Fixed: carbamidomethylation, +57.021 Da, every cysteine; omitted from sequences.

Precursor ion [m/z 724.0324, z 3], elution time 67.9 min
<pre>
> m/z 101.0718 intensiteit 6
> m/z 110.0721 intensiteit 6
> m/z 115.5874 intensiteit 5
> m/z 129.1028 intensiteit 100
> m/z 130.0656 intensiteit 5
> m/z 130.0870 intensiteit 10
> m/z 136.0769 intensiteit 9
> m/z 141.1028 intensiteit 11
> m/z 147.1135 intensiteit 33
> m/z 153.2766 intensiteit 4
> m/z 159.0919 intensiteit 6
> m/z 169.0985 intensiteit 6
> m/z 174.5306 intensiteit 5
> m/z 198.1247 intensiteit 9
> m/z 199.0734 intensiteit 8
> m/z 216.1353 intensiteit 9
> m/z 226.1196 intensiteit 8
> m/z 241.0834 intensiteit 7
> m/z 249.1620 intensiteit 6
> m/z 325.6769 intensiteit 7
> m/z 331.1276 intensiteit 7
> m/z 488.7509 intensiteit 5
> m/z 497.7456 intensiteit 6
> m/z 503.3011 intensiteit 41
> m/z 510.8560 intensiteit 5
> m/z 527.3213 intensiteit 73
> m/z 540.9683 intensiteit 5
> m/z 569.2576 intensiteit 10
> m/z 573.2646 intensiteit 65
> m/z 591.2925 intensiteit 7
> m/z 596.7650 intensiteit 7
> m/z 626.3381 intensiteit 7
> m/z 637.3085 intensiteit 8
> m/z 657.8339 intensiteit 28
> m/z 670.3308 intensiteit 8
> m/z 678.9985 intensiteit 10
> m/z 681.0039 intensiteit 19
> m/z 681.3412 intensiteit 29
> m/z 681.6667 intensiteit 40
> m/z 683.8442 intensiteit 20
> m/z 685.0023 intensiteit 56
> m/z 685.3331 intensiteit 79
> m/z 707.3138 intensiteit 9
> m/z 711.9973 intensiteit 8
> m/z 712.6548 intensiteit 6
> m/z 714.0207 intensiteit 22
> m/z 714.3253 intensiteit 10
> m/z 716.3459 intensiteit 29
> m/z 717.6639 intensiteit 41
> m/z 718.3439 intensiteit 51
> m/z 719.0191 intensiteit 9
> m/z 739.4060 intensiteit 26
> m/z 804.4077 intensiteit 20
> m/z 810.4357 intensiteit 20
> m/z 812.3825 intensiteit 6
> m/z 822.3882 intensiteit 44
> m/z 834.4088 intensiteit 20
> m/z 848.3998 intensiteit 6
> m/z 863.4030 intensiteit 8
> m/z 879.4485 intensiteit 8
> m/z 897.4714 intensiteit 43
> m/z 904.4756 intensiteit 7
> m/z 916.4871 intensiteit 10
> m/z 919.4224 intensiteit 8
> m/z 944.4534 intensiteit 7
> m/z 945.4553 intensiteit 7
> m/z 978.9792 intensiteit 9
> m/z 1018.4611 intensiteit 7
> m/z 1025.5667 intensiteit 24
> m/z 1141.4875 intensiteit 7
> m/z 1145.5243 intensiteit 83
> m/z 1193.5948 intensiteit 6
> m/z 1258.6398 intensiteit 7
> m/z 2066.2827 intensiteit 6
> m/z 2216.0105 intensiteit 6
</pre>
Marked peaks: {"y1 +K": 147.1135, "y4 +ERA": 503.3011, "y6 +WD": 804.4077, "y7 +D": 919.4224, "y9 +PE": 1145.5243, "y9^2+": 573.2646, "y10^2+ +K": 637.3085, "y12^2+ +AS": 716.3459, "y14^2+ +PD": 822.3882, "b4": 527.3213, "b6 +PD": 739.4060, "b7 +A": 810.4357, "b8 +S": 897.4714, "b9 +K": 1025.5667, "b11^2+ +PE": 626.3381, "b12^2+ +D": 683.8442, "b14^2+ +WD": 834.4088, "y1-18": 129.1028, "y1-17": 130.0870, "b8-18": 879.4485, "prec-17^3+": 718.3439, "int SK-18": 198.1247, "int SK": 216.1353, "imm. W": 159.0919}
Plausible peptides:
1) [Acetyl]-KIKDPDASKPEDWDERAK, 65%
2) K[Acetyl]IKDPDASKPEDWDERAK, 25%
3) KIK[Acetyl]DPDASKPEDWDERAK, 10%
Taxon: Homo sapiens
Neutral mass: 2169.075 Da

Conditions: Species sampled: Homo sapiens. Digestion protease: trypsin. The data were collected using HCD fragmentation.